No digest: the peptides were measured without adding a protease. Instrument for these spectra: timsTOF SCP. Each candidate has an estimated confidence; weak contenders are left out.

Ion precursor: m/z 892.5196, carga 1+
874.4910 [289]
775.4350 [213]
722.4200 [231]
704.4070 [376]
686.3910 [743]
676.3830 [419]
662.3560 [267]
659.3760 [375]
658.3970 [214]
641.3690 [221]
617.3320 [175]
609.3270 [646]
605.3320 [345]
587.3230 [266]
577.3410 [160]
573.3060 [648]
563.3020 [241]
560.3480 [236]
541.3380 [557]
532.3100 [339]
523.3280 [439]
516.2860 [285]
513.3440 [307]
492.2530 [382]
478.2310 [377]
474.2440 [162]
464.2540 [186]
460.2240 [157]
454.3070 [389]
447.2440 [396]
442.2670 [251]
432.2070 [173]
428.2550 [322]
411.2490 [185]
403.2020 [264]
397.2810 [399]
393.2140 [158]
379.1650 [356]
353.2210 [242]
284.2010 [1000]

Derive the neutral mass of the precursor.
891.512 Da, obtained as 1 × (m/z − 1.00728).

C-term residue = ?
V, valine.

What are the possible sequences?
  AVLLGSYAV | 99%

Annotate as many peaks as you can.
mz,ion
284.2010,b3
686.3910,b7-H2O
609.3270,y6
541.3380,b6
523.3280,b6-H2O
397.2810,b4
454.3070,b5
478.2310,y5-H2O
704.4070,b7
379.1650,internal-GSYA
513.3440,a6
874.4910,p-H2O
722.4200,y7
775.4350,b8

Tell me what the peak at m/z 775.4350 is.
The peak at m/z 775.4350 comes from b8, that is, the first 8 residues (AVLLGSYA), charge 1+.

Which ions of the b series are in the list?
b3, b4, b5, b6, b7 and b8.